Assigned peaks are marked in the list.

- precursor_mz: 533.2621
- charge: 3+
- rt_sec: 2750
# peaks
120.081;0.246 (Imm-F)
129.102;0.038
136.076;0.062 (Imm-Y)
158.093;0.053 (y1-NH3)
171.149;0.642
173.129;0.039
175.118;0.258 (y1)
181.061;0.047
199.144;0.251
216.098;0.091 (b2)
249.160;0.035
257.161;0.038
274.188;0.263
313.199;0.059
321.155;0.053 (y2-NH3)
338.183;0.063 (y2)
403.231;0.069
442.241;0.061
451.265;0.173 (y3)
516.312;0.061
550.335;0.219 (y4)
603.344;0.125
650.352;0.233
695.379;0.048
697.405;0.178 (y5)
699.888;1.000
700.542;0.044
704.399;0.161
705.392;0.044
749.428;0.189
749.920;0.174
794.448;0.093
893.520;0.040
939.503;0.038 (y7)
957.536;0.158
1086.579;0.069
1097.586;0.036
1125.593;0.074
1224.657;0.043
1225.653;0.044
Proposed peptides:
1. SQNQSNNQFVLYR [99%]
Modifications: none; Calculated mass: 1596.7645 Da; Precursor error: +0.0 ppm; Explained intensity: 26%; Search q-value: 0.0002; Observed mass: 1596.764 Da; Stretches of unproven order: S1-Q2, N3-N6, N7-Q8

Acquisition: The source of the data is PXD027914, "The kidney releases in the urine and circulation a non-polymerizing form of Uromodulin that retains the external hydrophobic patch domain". Organism of origin: Homo sapiens. Sample details: material: urine; method: Orbitrap Exploris 480, FAIMS 3 compensation voltages, 180 min gradient. The proteins underwent trypsin digestion. Tandem mass spectra were obtained by HCD.